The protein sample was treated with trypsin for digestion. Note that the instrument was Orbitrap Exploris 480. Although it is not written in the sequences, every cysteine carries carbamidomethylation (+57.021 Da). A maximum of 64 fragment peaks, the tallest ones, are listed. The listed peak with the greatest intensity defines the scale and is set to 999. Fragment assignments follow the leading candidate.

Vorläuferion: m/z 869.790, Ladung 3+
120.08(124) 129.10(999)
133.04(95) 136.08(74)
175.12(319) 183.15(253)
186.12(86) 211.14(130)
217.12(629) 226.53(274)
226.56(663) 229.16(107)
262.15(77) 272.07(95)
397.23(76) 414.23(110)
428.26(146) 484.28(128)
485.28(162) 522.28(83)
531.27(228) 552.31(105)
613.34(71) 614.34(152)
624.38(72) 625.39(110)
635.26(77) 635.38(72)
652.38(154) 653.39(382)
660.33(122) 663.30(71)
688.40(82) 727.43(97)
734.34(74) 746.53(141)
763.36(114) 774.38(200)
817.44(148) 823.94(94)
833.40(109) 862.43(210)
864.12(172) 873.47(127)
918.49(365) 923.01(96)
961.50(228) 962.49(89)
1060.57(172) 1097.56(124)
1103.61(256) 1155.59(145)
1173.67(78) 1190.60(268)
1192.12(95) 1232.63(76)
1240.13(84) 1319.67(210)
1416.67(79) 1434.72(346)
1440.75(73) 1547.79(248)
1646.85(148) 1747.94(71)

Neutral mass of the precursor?
2606.348 Da, obtained as 3 × (m/z − 1.00728).

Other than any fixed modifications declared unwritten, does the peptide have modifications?
Negative.

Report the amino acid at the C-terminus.
The residue is arginine (R).

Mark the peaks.
  175.12 y1 +R
  688.40 y6
  817.44 y7 +E
  918.49 y8 +T
  1103.61 y10 +GK
  552.31 y10++
  1232.63 y11 +E
  1319.67 y12 +S
  660.33 y12++
  1434.72 y13 +D
  1547.79 y14 +I
  1646.85 y15 +V
  823.94 y15++
  873.47 y16++ +V
  923.01 y17++ +V
  1097.56 y20++ +GYE
  1190.60 y22++ +AD
  1240.13 y23++ +V
  414.23 b4
  763.36 b7 +GYE
  862.43 b8 +V
  961.50 b9 +V
  1060.57 b10 +V
  211.14 b2-NH3
  522.28 b10-NH3++
  864.12 parent-NH3+++
  186.12 internal-GK
  136.08 Imm-Y

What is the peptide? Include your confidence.
- KVADGYEVVVIDSEGKTETVVVDR (99%)

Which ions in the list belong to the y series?
y1, y6, y7, y8, y10, y11, y12, y13, y14, y15, y16, y17, y20, y22 and y23.

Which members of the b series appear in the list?
b4, b7, b8, b9 and b10.